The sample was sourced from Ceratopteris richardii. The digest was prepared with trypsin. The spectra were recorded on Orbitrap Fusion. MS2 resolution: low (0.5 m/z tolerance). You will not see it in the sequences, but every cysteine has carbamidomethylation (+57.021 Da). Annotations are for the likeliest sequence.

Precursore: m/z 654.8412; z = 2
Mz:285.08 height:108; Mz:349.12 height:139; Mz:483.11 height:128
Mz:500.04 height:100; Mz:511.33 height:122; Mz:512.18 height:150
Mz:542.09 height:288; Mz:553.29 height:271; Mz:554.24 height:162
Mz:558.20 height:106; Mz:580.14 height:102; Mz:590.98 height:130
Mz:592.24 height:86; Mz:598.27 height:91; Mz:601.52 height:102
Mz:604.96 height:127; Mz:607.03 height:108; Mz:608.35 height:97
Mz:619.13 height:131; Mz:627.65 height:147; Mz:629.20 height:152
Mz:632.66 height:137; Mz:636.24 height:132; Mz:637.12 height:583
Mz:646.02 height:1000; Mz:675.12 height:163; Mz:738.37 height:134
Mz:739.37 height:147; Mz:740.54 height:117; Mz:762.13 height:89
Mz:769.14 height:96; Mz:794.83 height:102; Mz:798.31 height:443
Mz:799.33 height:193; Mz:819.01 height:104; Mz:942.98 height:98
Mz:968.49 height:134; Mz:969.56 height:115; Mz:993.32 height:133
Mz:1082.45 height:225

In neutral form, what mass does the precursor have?
1307.668 Da, the result of (m/z minus 1.00728) times 2.

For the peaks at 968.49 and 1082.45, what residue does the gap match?
The gap comes to 113.96. The residue that fits is asparagine (N), residue mass 114.04.

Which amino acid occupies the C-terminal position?
Arginine (R)

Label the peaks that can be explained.
y3 +SSR at 349.12, y5 +GF at 553.29, y7 +NM at 798.31, y9 +GL at 968.49, y10 +N at 1082.45, y11^2+ +L at 598.27, b5 at 511.33, b6-NH3 at 608.35, b7-H2O at 738.37, b7-NH3 at 739.37, parent-H2O^2+ at 646.02, y7 isotope at 799.33

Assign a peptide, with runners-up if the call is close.
LLNGLNMGFSSR [99%]

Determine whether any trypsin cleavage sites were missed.
Zero missed sites.

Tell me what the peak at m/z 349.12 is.
m/z 349.12 is labelled y3, which refers to the last 3 residues (SSR), charge 1+.

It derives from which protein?
Pesticidal crystal protein domain-containing protein (KP509_17G043800, A0A8T2STV0), residues 377 to 388.